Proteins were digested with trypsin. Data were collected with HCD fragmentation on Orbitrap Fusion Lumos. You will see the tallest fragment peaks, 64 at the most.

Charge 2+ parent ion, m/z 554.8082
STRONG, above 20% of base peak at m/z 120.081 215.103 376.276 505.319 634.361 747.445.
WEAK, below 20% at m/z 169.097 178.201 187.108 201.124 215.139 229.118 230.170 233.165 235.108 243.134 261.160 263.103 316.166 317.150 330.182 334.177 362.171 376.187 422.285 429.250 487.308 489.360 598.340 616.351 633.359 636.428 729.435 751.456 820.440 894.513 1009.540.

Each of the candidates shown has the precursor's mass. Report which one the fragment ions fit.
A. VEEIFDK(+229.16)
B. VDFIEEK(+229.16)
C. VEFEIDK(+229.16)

Candidate B: VDFIEEK(+229.16).

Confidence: 99%
Marked peaks: 376.276: y1; 505.319: y2; 634.361: y3; 747.445: y4; 894.513: y5; 1009.540: y6; 215.103: b2; 362.171: b3; 487.308: y2-H2O; 616.351: y3-H2O; 729.435: y4-H2O; 187.108: a2; 334.177: a3; 215.139: int(IE-CO); 233.165: int(FI-CO); 235.108: int(DF-CO); 243.134: int(IE); 261.160: int(FI); 263.103: int(DF); 376.187: int(DFI); 120.081: imm F; 230.170: cleaved tag